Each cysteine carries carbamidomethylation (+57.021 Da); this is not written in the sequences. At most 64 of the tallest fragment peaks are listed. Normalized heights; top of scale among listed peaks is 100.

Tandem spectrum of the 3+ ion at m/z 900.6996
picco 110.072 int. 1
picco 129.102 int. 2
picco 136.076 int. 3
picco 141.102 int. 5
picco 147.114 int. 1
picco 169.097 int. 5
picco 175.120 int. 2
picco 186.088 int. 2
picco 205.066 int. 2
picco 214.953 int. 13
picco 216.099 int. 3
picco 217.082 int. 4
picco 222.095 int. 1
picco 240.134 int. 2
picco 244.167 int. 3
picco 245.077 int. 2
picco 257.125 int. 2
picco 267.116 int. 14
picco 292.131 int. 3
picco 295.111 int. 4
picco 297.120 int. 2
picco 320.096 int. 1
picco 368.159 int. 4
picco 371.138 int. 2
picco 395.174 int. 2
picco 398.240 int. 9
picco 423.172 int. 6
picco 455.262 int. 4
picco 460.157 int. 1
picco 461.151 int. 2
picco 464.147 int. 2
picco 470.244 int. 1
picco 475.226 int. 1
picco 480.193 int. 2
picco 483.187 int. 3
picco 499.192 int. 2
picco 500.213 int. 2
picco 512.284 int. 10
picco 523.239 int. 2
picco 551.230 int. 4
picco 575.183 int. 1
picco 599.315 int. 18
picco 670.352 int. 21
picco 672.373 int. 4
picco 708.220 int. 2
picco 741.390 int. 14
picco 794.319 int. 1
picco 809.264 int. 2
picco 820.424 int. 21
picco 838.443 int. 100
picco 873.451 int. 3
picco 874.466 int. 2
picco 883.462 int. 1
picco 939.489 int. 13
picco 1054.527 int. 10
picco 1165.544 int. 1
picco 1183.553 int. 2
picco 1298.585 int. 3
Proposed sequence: MYQGAGADM(ox)EGSGMDEDTPAASGGPGPK
Chance of being right: 60%
Other candidates: MYQGAGADMEGSGM(ox)DEDTPAASGGPGPK (40%)
The doubt is over which residue is modified.
From protein: Uncharacterized protein (LOC100843308, I1IHD0)
Protein positions: 616-643
Species: Brachypodium distachyon
Observed mass: 2699.077 Da
Ions assigned (first sequence):
picco 110.072 int. 1 <?>
picco 129.102 int. 2 <y1-H2O>
picco 136.076 int. 3 <imm Y>
picco 141.102 int. 5 <internal-PA-CO>
picco 147.114 int. 1 <y1>
picco 169.097 int. 5 <internal-PA>
picco 175.120 int. 2 <?>
picco 186.088 int. 2 <internal-QG>
picco 205.066 int. 2 <?>
picco 214.953 int. 13 <?>
picco 216.099 int. 3 <internal-ASG>
picco 217.082 int. 4 <internal-DT>
picco 222.095 int. 1 <?>
picco 240.134 int. 2 <internal-PAA>
picco 244.167 int. 3 <y2>
picco 245.077 int. 2 <internal-DE>
picco 257.125 int. 2 <internal-QGA>
picco 267.116 int. 14 <a2>
picco 292.131 int. 3 <internal-YQ>
picco 295.111 int. 4 <b2>
picco 297.120 int. 2 <?>
picco 320.096 int. 1 <?>
picco 368.159 int. 4 <?>
picco 371.138 int. 2 <?>
picco 395.174 int. 2 <a3>
picco 398.240 int. 9 <y4>
picco 423.172 int. 6 <b3>
picco 455.262 int. 4 <y5>
picco 460.157 int. 1 <?>
picco 461.151 int. 2 <internal-DEDT>
picco 464.147 int. 2 <?>
picco 470.244 int. 1 <y11^2>
picco 475.226 int. 1 <?>
picco 480.193 int. 2 <b4>
picco 483.187 int. 3 <?>
picco 499.192 int. 2 <?>
picco 500.213 int. 2 <?>
picco 512.284 int. 10 <y6>
picco 523.239 int. 2 <?>
picco 551.230 int. 4 <b5>
picco 575.183 int. 1 <?>
picco 599.315 int. 18 <y7>
picco 670.352 int. 21 <y8>
picco 672.373 int. 4 <?>
picco 708.220 int. 2 <?>
picco 741.390 int. 14 <y9>
picco 794.319 int. 1 <b8>
picco 809.264 int. 2 <?>
picco 820.424 int. 21 <y10-H2O>
picco 838.443 int. 100 <y10>
picco 873.451 int. 3 <?>
picco 874.466 int. 2 <?>
picco 883.462 int. 1 <?>
picco 939.489 int. 13 <y11>
picco 1054.527 int. 10 <y12>
picco 1165.544 int. 1 <y13-H2O>
picco 1183.553 int. 2 <y13>
picco 1298.585 int. 3 <y14>

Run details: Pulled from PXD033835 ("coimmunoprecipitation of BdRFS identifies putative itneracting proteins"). Species sampled: Brachypodium distachyon. Experimental condition: material: leaf; health: healthy; extract: co-immunoprecipitation eluate, in-gel trypsin digest. Digestion was done with trypsin. These spectra were measured on Q Exactive HF. These are deconvoluted peaks, so an ion of higher charge, the precursor included, can appear at its 1+ m/z.